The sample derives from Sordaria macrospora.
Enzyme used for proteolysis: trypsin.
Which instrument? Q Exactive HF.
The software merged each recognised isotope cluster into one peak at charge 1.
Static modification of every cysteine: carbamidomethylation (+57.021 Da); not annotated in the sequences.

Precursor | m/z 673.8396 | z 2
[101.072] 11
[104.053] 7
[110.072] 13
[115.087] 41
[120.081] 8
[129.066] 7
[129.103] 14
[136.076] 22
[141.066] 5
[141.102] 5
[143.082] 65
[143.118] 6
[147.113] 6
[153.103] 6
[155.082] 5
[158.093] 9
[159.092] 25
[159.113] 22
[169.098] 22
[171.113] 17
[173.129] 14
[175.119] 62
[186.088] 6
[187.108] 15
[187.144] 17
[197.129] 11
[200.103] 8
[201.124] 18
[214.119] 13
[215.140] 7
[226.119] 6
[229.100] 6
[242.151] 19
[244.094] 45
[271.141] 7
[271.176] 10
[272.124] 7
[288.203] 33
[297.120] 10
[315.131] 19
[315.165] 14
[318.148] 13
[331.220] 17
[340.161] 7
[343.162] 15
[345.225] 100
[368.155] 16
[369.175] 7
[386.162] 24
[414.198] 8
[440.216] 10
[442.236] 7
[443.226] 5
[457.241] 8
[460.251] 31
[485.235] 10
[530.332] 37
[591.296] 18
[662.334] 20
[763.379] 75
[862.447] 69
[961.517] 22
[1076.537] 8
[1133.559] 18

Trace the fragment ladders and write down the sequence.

The precursor ion at m/z 673.8396 carries charge 2+, so its neutral mass is 1345.665 Da.

For the y series, read from the C-terminus and start from water plus a proton (19.018):
y1 175.119: +156.101 = R
y2 288.203: +113.084 = L/I
y3 345.225: +57.022 = G
y4 460.251: +115.026 = maybe D
y5 591.296: +131.045 = M
y6 662.334: +71.038 = A
y7 763.379: +101.045 = T
y8 862.447: +99.068 = V
y9 961.517: +99.070 = V
y10 1076.537: +115.020 = D
y11 1133.559: +57.022 = G
Intact peptide (MH+) less the final y ion: 213.11 = perhaps G + R, or N + V (order unknown)

Start at 1.007 (a proton) and follow the b series from the N-terminus:
b2 143.082: +142.075 = maybe A + A
b3 214.119: +71.037 = A
b4 271.141: +57.022 = G
b6 485.235: +214.094 = perhaps D + V (order unknown)

Result: [gap 142.075]AGDVVTAM[gap 115.026]GLR, incomplete where a mass is shown. L is written for L/I.

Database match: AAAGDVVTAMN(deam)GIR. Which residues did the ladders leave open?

142.075 Da is AA, whose residues add up to 142.074.
115.026 Da is N(deam), whose residues add up to 115.027.
Calculated mass 1345.666 Da; observed 1345.665 Da.

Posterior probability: 99%
Assignments:
* 175.119 = y1+
* 288.203 = y2+
* 345.225 = y3+
* 460.251 = y4+
* 591.296 = y5+
* 662.334 = y6+
* 763.379 = y7+
* 862.447 = y8+
* 961.517 = y9+
* 1076.537 = y10+
* 1133.559 = y11+
* 143.082 = b2+
* 214.119 = b3+
* 271.141 = b4+
* 485.235 = b6+
* 158.093 = y1-NH3+
* 271.176 = y2-NH3+
* 443.226 = y4-NH3+
* 368.155 = b5-H2O+
* 115.087 = a2+
* 457.241 = a6+
* 101.072 = internal AG-CO
* 129.066 = internal AG
* 143.118 = internal GI-CO
* 171.113 = internal GI
* 173.129 = internal VT-CO
* 200.103 = internal AAG
* 201.124 = internal VT
* 244.094 = internal AGD
* 272.124 = internal GDV
* 315.131 = internal AAGD
* 343.162 = internal AGDV
* 104.053 = imm(M)